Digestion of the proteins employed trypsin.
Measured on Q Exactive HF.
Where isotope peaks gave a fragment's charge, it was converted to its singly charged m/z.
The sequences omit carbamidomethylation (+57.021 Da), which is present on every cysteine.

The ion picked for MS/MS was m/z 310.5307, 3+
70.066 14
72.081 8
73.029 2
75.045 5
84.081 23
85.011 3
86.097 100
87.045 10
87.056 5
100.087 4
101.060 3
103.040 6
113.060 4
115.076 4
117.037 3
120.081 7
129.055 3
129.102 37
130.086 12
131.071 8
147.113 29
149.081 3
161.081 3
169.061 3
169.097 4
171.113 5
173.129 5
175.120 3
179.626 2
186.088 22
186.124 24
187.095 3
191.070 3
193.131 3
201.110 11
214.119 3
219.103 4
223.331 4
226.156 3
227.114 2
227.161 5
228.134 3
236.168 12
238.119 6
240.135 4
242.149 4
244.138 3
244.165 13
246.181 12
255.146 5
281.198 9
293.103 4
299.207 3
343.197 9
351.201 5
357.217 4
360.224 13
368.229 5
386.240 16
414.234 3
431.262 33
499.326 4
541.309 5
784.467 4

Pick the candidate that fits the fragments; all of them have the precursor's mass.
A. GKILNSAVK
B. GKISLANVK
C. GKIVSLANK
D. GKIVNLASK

Choice B, GKISLANVK. Matching the b and y ions to the spectrum gives 4 for A, 8 for B, 3 for C and 3 for D.

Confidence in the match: very high, 99%
Fragment assignments: 72.081 V immonium, 84.081 K-NH3 immonium, 86.097 L/I immonium, 87.056 N immonium, 129.102 y1-H2O, 130.086 y1-NH3, 147.113 y1, 169.097 b2-NH3, 186.088 internal AN, 186.124 b2, 214.119 internal NV, 246.181 y2, 281.198 b3-H2O, 299.207 b3, 343.197 y3-NH3, 360.224 y3, 368.229 b4-H2O, 386.240 b4, 414.234 y4-NH3, 431.262 y4, 499.326 b5